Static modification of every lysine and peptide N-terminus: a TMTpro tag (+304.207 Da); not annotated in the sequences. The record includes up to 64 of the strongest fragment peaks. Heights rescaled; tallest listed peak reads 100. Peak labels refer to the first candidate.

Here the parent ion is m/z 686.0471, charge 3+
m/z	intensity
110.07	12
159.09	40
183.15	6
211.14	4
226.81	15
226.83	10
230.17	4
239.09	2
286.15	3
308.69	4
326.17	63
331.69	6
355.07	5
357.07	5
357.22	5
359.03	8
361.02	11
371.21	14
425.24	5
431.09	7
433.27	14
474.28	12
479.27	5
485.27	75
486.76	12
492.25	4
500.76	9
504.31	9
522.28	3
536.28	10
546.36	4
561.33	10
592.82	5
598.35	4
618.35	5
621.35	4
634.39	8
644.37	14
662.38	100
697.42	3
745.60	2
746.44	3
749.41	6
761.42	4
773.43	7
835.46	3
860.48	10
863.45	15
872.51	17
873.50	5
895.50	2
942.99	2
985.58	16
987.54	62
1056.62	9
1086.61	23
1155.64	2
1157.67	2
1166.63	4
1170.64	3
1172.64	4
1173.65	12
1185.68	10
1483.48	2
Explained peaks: y3 +WLR 474.28 | y6 +LAD 773.43 | y8 +LV 985.58 | y9 +A 1056.62 | b3 +NTT 621.35 | b4 +Q 749.41 | b5 +N 863.45 | b6^2 +H 500.76 | b7^2 +A 536.28 | b8^2 +L 592.82 | y4-H2O^2 286.15 | b6-NH3^2 492.25 | b8-H2O 1166.63 | a5 835.46 | imm. H 110.07 | imm. W 159.09
Peptide call: NTTQNHALVLADWLR
Conf.: 0.99
Calculated monoisotopic mass: 2055.1186 Da; Cleavages seen: 8 of 14; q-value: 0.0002; Order not fixed by the main ion series: N1-T3, L10-D12, W13-R15

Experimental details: The proteins were cleaved with trypsin. Instrument used: Orbitrap Fusion Lumos.